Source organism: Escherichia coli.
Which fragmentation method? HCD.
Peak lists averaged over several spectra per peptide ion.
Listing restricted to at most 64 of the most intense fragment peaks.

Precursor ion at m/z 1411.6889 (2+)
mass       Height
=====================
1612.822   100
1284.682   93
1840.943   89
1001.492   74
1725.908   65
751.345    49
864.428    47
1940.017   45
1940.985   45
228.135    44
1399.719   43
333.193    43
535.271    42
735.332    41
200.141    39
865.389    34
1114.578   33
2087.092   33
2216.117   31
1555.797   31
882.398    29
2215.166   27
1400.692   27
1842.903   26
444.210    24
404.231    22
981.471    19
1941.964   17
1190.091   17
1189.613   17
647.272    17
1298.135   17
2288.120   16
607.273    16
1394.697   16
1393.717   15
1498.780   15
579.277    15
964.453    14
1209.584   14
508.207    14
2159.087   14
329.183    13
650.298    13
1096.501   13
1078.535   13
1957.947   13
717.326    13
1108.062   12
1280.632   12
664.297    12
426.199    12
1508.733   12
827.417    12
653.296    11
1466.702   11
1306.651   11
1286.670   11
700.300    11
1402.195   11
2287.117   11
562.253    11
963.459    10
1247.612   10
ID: NLTDYGAF(deam)VDLGGVDGLLHITDMAWK - high, 99%
Share of listed intensity explained: 70%; Bonds covered: 22 of 25; Species: Escherichia coli
Peak assignments:
ion	m/z
a2	200.141
b2	228.135
b3	329.183
y2	333.193
y3	404.231
b4-H2O	426.199
b4	444.210
y4	535.271
a5	579.277
b5	607.273
b6-NH3	647.272
y5	650.298
b6	664.297
b7-H2O	717.326
b7	735.332
y6	751.345
y7	864.428
b9-H2O	964.453
y8	1001.492
b21-NH3++	1078.535
y9	1114.578
y22++	1190.091
y23++	1247.612
y11	1284.682
y24++	1298.135
y12	1399.719
y13	1498.780
y14	1555.797
y15	1612.822
y16	1725.908
y17	1840.943
y18	1940.017
y20	2159.087
y21	2216.117
b22	2288.120